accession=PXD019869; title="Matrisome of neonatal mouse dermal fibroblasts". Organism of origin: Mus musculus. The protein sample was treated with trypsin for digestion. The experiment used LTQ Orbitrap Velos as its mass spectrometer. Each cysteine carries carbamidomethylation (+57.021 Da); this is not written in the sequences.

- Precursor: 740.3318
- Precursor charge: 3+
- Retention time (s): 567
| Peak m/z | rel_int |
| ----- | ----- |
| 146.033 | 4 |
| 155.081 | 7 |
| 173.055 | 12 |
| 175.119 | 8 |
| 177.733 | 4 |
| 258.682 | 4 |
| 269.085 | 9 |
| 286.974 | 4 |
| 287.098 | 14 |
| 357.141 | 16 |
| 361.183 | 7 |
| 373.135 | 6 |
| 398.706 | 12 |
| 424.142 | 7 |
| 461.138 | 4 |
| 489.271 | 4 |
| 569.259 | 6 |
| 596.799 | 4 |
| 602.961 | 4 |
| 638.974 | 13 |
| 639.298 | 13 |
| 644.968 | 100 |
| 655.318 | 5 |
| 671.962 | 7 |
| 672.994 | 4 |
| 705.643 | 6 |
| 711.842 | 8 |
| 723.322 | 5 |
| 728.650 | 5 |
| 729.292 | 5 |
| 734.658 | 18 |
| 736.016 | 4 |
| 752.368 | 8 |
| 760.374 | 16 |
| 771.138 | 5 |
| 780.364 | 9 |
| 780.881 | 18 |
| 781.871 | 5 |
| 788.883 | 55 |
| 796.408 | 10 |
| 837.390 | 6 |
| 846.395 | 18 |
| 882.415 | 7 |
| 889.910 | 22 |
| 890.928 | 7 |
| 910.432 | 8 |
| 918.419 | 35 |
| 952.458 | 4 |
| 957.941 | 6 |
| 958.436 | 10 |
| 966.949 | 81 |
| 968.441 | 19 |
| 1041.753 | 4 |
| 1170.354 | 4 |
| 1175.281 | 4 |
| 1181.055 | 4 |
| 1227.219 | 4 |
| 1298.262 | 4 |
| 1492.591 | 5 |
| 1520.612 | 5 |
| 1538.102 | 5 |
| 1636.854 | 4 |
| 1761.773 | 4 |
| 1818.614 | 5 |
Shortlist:
- DGNPGSDGPP(+15.99)GRDGQP(+15.99)GHKGER [70%]
Neutral mass: 2217.974 Da
Explained peaks:
155.081  internal-PG
173.055  b2
175.119  y1
269.085  b3-H2O
287.098  b3
357.141  internal-PGSD
361.183  y3
398.706  y7²⁺
424.142  b5-NH3
489.271  y4
644.968  y19³⁺
655.318  y12²⁺
711.842  y13²⁺
734.658  precursor-NH3³⁺
760.374  y14²⁺
780.364  y15-NH3²⁺
788.883  y15²⁺
796.408  y7
837.390  y16-H2O²⁺
846.395  y16²⁺
889.910  y17²⁺
918.419  y18²⁺
957.941  y19-H2O²⁺
958.436  y19-H2O²⁺ isotope
966.949  y19²⁺
1761.773  y17-NH3